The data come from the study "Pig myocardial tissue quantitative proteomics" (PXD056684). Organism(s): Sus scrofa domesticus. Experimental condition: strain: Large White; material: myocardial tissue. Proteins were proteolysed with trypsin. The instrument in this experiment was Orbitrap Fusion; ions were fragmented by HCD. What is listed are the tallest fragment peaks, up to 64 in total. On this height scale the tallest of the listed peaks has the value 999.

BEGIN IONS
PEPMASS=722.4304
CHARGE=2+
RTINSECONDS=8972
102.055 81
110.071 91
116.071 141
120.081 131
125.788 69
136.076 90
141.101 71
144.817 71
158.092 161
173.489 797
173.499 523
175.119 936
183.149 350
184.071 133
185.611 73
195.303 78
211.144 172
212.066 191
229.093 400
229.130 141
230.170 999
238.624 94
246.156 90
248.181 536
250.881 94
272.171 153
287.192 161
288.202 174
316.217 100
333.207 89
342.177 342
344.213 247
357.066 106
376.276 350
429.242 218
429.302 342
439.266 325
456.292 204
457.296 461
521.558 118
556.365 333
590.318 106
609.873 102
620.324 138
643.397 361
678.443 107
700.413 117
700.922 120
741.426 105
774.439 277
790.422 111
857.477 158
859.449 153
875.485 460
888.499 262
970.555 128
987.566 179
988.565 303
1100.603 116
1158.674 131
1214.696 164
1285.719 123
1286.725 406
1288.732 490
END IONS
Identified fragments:
| m/z | ion |
|---|---|
| 158.092 | y(1)-NH3 |
| 175.119 | y(1) |
| 229.130 | y(2)-NH3 |
| 230.170 | intact tag |
| 246.156 | y(2) |
| 287.192 | b(1) |
| 316.217 | a(2) |
| 344.213 | b(2) |
| 429.302 | a(3) |
| 439.266 | y(4)-NH3 |
| 456.292 | y(4) |
| 457.296 | b(3) |
| 556.365 | b(4) |
| 643.397 | b(5) |
| 774.439 | b(6) |
| 857.477 | b(7)-H2O |
| 875.485 | b(7) |
| 888.499 | y(8) |
| 970.555 | b(8)-H2O |
| 987.566 | y(9) |
| 988.565 | b(8) |
Shortlist:
#1 [TMT6plex]-GGIVSMTLPIAR (firm, 99%)
Modified residues: a TMT 6/10/11-plex tag on the N-terminus
Formula: C61[13C]4H115N16[15N]O17S
Mass error: -1.4 ppm
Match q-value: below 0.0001
Protein: 3-hydroxyacyl-CoA dehydrogenase type-2 (HSD17B10, A0A8D1WB63)
Location: 205-216
Observed mass: 1442.846 Da
Residues the ladder does not order: P9-I10